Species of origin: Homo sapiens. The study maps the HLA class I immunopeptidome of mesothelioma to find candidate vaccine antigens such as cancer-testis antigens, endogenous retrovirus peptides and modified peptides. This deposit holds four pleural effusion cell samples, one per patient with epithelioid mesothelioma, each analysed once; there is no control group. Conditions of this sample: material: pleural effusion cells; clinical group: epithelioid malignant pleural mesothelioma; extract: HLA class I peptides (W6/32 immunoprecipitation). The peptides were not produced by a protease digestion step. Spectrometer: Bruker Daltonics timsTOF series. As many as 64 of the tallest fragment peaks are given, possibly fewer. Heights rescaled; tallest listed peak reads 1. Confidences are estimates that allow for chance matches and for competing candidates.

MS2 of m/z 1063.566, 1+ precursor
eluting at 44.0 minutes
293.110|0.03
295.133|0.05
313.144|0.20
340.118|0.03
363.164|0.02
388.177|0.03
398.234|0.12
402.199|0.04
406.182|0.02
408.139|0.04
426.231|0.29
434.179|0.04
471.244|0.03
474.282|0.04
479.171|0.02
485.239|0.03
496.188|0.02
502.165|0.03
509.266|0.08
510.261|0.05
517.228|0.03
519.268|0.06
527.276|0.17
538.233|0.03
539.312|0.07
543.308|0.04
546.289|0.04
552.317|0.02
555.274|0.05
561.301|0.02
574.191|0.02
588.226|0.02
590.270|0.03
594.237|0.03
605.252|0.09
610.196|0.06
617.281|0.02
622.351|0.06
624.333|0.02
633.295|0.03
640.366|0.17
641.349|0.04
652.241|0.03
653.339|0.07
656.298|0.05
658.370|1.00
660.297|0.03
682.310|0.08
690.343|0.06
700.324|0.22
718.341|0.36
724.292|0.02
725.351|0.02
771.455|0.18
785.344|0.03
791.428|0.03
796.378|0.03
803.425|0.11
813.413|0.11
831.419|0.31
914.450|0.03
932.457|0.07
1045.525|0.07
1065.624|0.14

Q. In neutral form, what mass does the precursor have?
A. 1062.559 Da, calculated as (m/z − 1.00728) × 1.

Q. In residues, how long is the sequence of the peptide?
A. Residue count: 9.

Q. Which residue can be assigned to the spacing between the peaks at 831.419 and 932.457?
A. That is a gap of 101.038, so it matches threonine (T) (residue mass 101.048).

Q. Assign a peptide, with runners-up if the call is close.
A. EYLPSQITI
Match confidence: almost certain
Also possible: none

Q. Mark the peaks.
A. b(2)+ = 293.110 | int. PSQ-H2O = 295.133 | int. PSQ = 313.144 | b(3)+ = 406.182 | int. LPSQ = 426.231 | y(4)+ = 474.282 | b(4)-H2O+ = 485.239 | int. PSQIT = 527.276 | y(5)-H2O+ = 543.308 | y(5)+ = 561.301 | b(5)+ = 590.270 | y(6)-H2O+ = 640.366 | y(6)-NH3+ = 641.349 | y(6)+ = 658.370 | a(6)+ = 690.343 | b(6)-H2O+ = 700.324 | b(6)+ = 718.341 | y(7)+ = 771.455 | a(7)+ = 803.425 | b(7)-H2O+ = 813.413 | b(7)+ = 831.419 | b(8)-H2O+ = 914.450 | b(8)+ = 932.457 | parent-H2O+ = 1045.525

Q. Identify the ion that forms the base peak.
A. Peak m/z 658.370 -> y(6)+: the last 6 residues (PSQITI), charge 1+.

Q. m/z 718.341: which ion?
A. m/z 718.341 is due to b(6)+, that is, the first 6 residues (EYLPSQ), charge 1+.

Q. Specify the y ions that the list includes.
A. y4, y5, y6 and y7.

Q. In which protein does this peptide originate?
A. NFX1-type zinc finger-containing protein 1 (ZNFX1, Q9P2E3), residues 1148 to 1156.